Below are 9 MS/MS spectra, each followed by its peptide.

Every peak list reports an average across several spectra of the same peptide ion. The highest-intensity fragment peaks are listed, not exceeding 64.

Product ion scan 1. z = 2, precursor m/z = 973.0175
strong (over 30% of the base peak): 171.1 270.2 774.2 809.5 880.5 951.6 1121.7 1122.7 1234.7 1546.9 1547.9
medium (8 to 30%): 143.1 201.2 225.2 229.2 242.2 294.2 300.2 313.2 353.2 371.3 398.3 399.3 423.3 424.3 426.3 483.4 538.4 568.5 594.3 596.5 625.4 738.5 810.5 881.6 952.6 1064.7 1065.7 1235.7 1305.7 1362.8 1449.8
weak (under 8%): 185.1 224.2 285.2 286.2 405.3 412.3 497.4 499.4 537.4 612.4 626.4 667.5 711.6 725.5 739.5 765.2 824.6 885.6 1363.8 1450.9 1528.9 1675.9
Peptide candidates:
#1 VAVEPSGAIGLAAALSDEFK | near certain
Peak labels:
a(2)	143.1
b(2)	171.1
a(3)	242.2
b(3)	270.2
y(2)	294.2
a(4)	371.3
b(4)	399.3
y(3)-H2O	405.3
y(3)	423.3
y(4)	538.4
a(7)	612.4
y(5)	625.4
y(5) iso1	626.4
b(8)	711.6
y(15) 2+	725.5
y(6)	738.5
y(6) iso1	739.5
y(16)-H2O 2+	765.2
y(16) 2+	774.2
y(7)	809.5
y(7) iso1	810.5
b(9)	824.6
y(8)	880.5
y(9)	951.6
y(9) iso1	952.6
y(10)	1064.7
y(11)	1121.7
y(11) iso1	1122.7
y(12)	1234.7
y(12) iso1	1235.7
y(13)	1305.7
y(14)	1362.8
y(14) iso1	1363.8
y(15)	1449.8
y(15) iso1	1450.9
y(16)-H2O	1528.9
y(16)	1546.9
y(16) iso1	1547.9
y(17)	1675.9

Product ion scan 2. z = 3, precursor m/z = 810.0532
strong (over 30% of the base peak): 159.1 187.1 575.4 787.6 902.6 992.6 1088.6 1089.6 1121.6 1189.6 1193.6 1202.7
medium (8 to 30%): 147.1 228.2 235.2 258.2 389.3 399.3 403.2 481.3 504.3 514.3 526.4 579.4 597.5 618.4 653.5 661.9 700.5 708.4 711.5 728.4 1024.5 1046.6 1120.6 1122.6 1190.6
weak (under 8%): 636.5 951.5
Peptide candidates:
#1 STPHAC[+57.0215]LEQNTTWDLVADIEK | near certain
Peak labels:
y(1)	147.1
W immonium	159.1
a(3) or y(2)-H2O	258.2
y(3)	389.3
y(4)	504.3
y(5)	575.4
b(6)-H2O	636.5
b(12)-H2O 2+	661.9
y(7)	787.6
y(8)	902.6
b(9)	1024.5
y(9)	1088.6
y(9) iso1	1089.6
y(19) 2+	1120.6
y(10)	1189.6
y(10) iso1	1190.6

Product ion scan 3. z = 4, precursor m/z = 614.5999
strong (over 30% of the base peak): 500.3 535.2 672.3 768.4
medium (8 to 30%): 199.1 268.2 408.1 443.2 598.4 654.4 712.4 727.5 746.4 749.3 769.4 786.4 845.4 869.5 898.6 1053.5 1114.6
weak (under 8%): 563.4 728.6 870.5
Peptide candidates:
#1 VAQHVVDVLRPVSADTGGGPLLVR | very likely
Peak labels:
b(5) 2+	268.2
a(4)	408.1
y(4)	500.3
b(5)	535.2
y(6)	654.4
b(14)-H2O 2+	727.5
b(7)	749.3
y(8)	768.4
y(8) iso1	769.4
y(23) 3+	786.4
y(9)	869.5
y(9) iso1	870.5

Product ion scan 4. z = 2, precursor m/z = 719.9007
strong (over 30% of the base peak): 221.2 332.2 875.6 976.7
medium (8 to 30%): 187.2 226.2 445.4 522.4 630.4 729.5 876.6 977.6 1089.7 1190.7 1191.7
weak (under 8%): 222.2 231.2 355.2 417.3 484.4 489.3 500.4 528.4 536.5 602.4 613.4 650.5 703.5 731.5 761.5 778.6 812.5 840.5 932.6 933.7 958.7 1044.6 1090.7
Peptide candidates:
#1 TFTLTPQQYIVK | near certain
Peak labels:
a(2)	221.2
b(2)-H2O	231.2
b(3)-H2O	332.2
b(4)-H2O	445.4
y(4)	522.4
y(5)	650.5
y(6)	778.6
y(7)	875.6
y(7) iso1	876.6
y(8)-H2O	958.7
y(8)	976.7
y(8) iso1	977.6
y(9)	1089.7
y(9) iso1	1090.7
y(10)	1190.7
y(10) iso1	1191.7

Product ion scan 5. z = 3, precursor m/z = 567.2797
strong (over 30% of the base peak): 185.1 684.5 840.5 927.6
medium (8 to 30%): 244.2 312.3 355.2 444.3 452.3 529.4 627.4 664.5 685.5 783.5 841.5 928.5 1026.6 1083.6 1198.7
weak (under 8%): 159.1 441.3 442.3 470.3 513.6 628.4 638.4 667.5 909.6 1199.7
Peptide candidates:
#1 TTVAEN[+0.9840]GVSGVGVSEHR | near certain
Peak labels:
b(2)-H2O	185.1
y(2)	312.3
b(4)-H2O	355.2
y(3)	441.3
y(5)	627.4
y(5) iso1	628.4
y(13) 2+	664.5
y(6)-NH3	667.5
y(6)	684.5
y(6) iso1	685.5
y(7)	783.5
y(8)	840.5
y(8) iso1	841.5
y(9)-H2O	909.6
y(9)	927.6
y(9) iso1	928.5
y(10)	1026.6
y(11)	1083.6
y(12)	1198.7
y(12) iso1	1199.7

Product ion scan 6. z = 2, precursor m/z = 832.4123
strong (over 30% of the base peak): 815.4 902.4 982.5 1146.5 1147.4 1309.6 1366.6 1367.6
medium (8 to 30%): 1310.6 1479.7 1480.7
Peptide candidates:
#1 SPLGYEDSPEITVTR | very likely
Peak labels:
y(7)	815.4
y(8)	902.4
y(10)	1146.5
y(10) iso1	1147.4
y(11)	1309.6
y(11) iso1	1310.6
y(12)	1366.6
y(12) iso1	1367.6
y(13)	1479.7
y(13) iso1	1480.7

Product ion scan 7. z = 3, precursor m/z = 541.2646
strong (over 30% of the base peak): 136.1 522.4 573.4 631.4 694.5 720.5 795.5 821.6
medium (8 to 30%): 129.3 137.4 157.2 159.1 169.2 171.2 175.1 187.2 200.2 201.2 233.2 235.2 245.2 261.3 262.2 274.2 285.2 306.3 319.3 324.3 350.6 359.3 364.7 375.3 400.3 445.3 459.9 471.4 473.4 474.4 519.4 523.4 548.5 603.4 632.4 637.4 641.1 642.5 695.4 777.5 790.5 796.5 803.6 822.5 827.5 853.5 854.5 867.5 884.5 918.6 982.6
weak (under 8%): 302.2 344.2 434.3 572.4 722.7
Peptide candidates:
#1 SVHFC[+57.0215]PVTGDFLSR | near certain
Peak labels:
y(1)-H2O	157.2
a(2)	159.1
b(2)-H2O	169.2
y(1)	175.1
b(2)	187.2
y(2)-NH3	245.2
y(2)	262.2
b(3)-H2O	306.3
y(5) 2+	319.3
b(3)	324.3
y(3)	375.3
b(4)	471.4
y(4)	522.4
y(4) iso1	523.4
a(5)	603.4
b(5)	631.4
b(5) iso1	632.4
y(5)	637.4
y(6)	694.5
y(6) iso1	695.4
y(7)	795.5
y(7) iso1	796.5
b(7)	827.5

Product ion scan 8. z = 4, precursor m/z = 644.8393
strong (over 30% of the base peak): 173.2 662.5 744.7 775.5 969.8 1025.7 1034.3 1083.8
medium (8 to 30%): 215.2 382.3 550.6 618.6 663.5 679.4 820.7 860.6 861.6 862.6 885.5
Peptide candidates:
#1 SLLPVESETDDLHDHIIILGFGR | very likely
Peak labels:
a(2)	173.2
y(2)-NH3	215.2
y(6)	662.5
y(6) iso1	663.5
y(7)	775.5
y(15) 2+	861.6
y(17) 2+	969.8
y(9)	1025.7
y(18) 2+	1034.3
y(19) 2+	1083.8

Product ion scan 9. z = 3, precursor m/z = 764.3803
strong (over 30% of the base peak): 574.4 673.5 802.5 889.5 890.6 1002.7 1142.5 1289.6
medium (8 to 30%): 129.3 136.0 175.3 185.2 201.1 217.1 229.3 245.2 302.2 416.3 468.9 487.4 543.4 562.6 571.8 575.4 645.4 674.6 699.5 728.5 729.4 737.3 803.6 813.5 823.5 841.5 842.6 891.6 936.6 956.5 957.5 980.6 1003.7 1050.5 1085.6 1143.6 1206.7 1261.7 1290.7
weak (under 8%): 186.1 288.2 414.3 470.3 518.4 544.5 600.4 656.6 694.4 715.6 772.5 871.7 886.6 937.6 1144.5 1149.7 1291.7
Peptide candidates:
#1 REQEGQLDEGFLSEVSAQLR | near certain
Peak labels:
a(1)	129.3
y(1)	175.3
y(2)	288.2
b(3)	414.3
y(3)	416.3
y(4)	487.4
b(4)	543.4
b(4) iso1	544.5
b(10) 2+	571.8
y(5)	574.4
b(5)	600.4
b(11) 2+	645.4
y(6)-NH3	656.6
y(6)	673.5
y(6) iso1	674.6
b(6)	728.5
b(6) iso1	729.4
y(7)	802.5
y(7) iso1	803.6
a(7)	813.5
b(7)-H2O	823.5
b(7)	841.5
b(7) iso1	842.6
y(8)-H2O	871.7
y(8)	889.5
y(8) iso1	890.6
b(8)	956.5
b(8) iso1	957.5
y(9)	1002.7
b(9)	1085.6
b(10)	1142.5
b(10) iso1	1143.6
y(10)	1149.7
y(11)	1206.7
b(11)	1289.6
b(11) iso1	1290.7

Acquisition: The sample derives from Zea mays. Precursors were fragmented using HCD. The fragment scans are low resolution (about ±0.5 m/z).